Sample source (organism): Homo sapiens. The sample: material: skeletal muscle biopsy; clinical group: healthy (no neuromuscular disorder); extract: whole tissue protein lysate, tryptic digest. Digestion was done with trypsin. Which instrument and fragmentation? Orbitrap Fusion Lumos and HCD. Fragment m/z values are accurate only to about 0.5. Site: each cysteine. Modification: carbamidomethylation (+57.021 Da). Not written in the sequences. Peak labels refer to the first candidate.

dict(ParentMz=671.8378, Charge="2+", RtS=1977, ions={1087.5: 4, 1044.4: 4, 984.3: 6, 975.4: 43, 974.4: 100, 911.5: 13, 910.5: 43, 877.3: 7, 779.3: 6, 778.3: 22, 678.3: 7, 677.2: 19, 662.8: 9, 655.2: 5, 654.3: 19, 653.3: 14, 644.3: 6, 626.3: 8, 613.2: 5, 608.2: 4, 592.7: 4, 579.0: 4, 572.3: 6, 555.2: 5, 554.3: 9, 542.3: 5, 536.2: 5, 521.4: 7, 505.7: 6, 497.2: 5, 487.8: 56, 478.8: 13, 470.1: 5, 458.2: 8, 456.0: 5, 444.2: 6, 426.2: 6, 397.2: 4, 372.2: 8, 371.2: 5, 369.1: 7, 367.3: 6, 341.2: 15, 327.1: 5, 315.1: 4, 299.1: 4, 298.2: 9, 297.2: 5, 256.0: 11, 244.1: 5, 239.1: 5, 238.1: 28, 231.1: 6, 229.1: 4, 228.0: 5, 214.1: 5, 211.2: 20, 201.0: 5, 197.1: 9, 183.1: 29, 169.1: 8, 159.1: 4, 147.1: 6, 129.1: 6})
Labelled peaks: 677.2 (y5) | 778.3 (y6 +T) | 877.3 (y7 +V) | 974.4 (y8 +P) | 487.8 (y8²⁺) | 1087.5 (y9 +L) | 159.1 (b2 +GT) | 256.0 (b3 +P) | 369.1 (b4 +L) | 478.8 (y8-H2O²⁺) | 238.1 (b3-H2O) | 228.0 (a3) | 341.2 (a4) | 662.8 (precursor-H2O²⁺) | 678.3 (y5 iso1) | 779.3 (y6 iso1) | 975.4 (y8 iso1)
Sequence: GTPLPVTPEM[Oxidation]ER (confident, 99%)
Formula: C57H95N15O20S | Calculated monoisotopic mass: 1341.6599 Da | Error: +0.9 ppm | Matched intensity: 49% | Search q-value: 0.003 | Organism: Homo sapiens | Precursor neutral mass: 1341.661 Da